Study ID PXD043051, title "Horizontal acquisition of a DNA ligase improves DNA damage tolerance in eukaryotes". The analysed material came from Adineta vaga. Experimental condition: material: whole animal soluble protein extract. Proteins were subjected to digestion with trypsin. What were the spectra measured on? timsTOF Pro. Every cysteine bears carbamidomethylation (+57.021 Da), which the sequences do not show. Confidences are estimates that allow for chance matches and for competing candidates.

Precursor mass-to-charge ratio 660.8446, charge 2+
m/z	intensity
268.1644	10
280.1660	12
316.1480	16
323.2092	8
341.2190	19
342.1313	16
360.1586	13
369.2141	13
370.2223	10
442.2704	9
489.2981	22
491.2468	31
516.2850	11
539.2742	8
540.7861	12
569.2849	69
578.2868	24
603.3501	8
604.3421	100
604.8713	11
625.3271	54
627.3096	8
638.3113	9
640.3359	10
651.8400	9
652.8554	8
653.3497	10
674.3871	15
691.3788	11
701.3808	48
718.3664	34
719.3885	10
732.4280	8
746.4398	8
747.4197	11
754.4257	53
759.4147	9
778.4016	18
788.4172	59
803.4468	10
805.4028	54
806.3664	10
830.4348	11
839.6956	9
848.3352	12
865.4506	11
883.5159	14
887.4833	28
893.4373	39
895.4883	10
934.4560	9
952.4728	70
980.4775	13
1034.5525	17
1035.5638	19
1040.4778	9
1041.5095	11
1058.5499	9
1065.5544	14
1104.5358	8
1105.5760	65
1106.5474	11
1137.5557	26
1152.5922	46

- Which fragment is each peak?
  491.25 -> y4 | 604.34 -> y5 +I | 718.37 -> y6 +N | 805.40 -> y7 +S | 952.47 -> y8 +F | 1065.55 -> y9 +I | 1152.59 -> y10 +S | 625.33 -> y11++ +P | 369.21 -> b4 | 516.29 -> b5 +F | 830.43 -> b8 +SNI | 934.46 -> y8-H2O | 341.22 -> a4 | 651.84 -> precursor-H2O++

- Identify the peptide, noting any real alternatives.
  APSIFSNITNEK
Match confidence: 99%

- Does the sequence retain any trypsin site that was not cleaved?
  Count: 0.

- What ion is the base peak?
  The peak at m/z 604.3421 is y5: the last 5 residues (ITNEK), charge 1+.